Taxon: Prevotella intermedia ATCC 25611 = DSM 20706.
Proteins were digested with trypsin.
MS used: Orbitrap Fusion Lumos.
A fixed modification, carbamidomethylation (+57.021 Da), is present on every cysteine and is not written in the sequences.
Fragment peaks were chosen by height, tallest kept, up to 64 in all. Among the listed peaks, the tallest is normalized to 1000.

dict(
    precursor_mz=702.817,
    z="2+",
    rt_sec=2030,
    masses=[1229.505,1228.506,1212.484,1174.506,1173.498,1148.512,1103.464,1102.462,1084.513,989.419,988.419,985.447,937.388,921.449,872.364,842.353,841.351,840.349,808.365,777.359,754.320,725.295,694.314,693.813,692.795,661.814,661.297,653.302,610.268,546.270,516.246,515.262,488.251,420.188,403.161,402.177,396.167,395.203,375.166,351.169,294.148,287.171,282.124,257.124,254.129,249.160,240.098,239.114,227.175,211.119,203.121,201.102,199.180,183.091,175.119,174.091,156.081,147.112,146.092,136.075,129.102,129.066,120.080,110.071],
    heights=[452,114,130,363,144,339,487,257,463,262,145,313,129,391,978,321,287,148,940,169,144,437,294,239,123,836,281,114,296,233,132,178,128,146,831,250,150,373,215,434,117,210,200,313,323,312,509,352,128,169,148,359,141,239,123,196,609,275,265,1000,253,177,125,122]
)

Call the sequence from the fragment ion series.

The precursor appears at m/z 702.817 with charge 2+; its neutral mass is 1403.619 Da.

Stepping through the y ions from the C-terminus, beginning from water plus a proton (19.018):
y1 147.112: +128.094 = K
y2 294.148: +147.036 = M(+15.99)
y3 351.169: +57.021 = G
y5 610.268: +259.099 = perhaps C(+57.02) + V, or M + Q (order unknown)
y6 725.295: +115.027 = D
y7 872.364: +147.069 = F
y8 985.447: +113.083 = L/I
y9 1148.512: +163.065 = Y
From the last y ion to the intact peptide (MH+): 256.11 = a gap consistent with Q + Q

Starting from a proton (1.007), the b series reads from the N-terminus:
b2 257.124: +256.117 = a gap consistent with Q + Q
b3 420.188: +163.064 = Y

Together the steps give [256.117 Da]YLFD[259.099 Da]GM[Oxidation]K, with each open stretch written as its mass. Each L may be isoleucine.

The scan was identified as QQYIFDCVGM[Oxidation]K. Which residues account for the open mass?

QQ accounts for the 256.117 gap (calc. 256.117).
C[Carbamidomethyl]V accounts for the 259.099 gap (calc. 259.099).
The whole peptide comes to 1403.621 Da, against 1403.619 measured.

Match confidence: secure
Marked peaks: imm F 120.080; y1-H2O 129.102; imm Y 136.075; y1 147.112; b2-H2O 239.114; b2-NH3 240.098; b2 257.124; y3-CH4SO 287.171; y2 294.148; y3 351.169; b3-H2O 402.177; b3-NH3 403.161; b3 420.188; b4-H2O 515.262; b4-NH3 516.246; y5-CH4SO 546.270; y5 610.268; y6-CH4SO 661.297; p-H2O++ 693.813; p-H2O++ 13C 694.314; y6 725.295; b6-H2O 777.359; y7-CH4SO 808.365; y7 872.364; y8-CH4SO 921.449; b7-H2O 937.388; y8 985.447; y9-CH4SO 1084.513; y9 1148.512